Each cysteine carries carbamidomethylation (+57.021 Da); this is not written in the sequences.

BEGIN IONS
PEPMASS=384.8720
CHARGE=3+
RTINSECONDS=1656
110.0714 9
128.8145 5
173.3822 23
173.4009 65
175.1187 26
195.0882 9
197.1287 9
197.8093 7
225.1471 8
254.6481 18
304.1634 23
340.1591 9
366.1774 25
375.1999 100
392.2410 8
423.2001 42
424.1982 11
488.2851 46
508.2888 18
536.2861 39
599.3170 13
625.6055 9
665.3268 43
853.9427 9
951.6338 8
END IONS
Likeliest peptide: DLHGIELAQ(deam)R (prob. 99%)
Modifications: deamidation on Q9 | Theoretical neutral mass: 1151.5935 Da | Error: +0.6 ppm | Bonds covered: 7 of 9 | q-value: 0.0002 | Source protein: Phosphoribosylaminoimidazole-succinocarboxamide synthase (purC2, A0A0D8FVF3) | Species: Ferrimicrobium acidiphilum | Precursor neutral mass: 1151.594 Da | Order not fixed by the main ion series: D1-H3
Marked peaks:
m/z 110.0714: imm H
m/z 175.1187: y1
m/z 195.0882: int HG
m/z 304.1634: y2
m/z 366.1774: b3
m/z 375.1999: y3
m/z 423.2001: b4
m/z 488.2851: y4
m/z 508.2888: a5
m/z 536.2861: b5
m/z 599.3170: y5-H2O
m/z 665.3268: b6

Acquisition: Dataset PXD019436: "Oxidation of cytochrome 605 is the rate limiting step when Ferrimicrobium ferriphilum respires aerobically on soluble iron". Sample: Ferrimicrobium acidiphilum DSM 19497. Cells lysed in 1% SDS with sonication, reduced with TCEP, alkylated with iodoacetamide, chloroform-methanol precipitated, trypsin digested, SepPak cleaned, basic reverse phase fractionated into 12 fractions; nano C18 LC on Orbitrap Fusion, DDA HCD. Sample details: run type: fraction series; strain: DSM 19497; material: cells; fraction: basic reverse phase fraction 05. The digesting enzyme was trypsin. Tandem mass spectra were obtained on Orbitrap Fusion by means of HCD fragmentation.